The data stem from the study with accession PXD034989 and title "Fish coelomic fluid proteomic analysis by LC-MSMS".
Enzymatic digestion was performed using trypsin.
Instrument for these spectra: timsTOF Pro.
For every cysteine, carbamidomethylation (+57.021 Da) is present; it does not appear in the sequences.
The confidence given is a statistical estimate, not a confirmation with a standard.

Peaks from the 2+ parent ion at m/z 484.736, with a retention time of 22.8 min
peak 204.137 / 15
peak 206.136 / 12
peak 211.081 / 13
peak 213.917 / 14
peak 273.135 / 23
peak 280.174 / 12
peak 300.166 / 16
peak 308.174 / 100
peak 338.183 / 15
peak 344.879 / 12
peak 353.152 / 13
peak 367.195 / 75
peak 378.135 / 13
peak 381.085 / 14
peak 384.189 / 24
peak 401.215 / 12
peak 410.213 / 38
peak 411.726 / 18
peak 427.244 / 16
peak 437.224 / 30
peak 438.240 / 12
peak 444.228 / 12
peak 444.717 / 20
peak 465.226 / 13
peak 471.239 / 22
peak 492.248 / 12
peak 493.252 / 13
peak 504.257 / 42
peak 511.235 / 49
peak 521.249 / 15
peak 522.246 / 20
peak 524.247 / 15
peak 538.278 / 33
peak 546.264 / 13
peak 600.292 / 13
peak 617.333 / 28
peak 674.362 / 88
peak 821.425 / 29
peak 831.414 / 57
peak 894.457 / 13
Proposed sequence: M[+15.9949]FGIHYGK
Certainty: 99%
Competing matches: none
Elemental formula: C45H65N11O11S
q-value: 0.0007
Neutral mass: 967.457 Da
Fragment matches:
674.362 → y6
367.195 → y3
504.257 → y4
538.278 → b5-64
821.425 → y7
617.333 → y5
204.137 → y2
401.215 → b4-64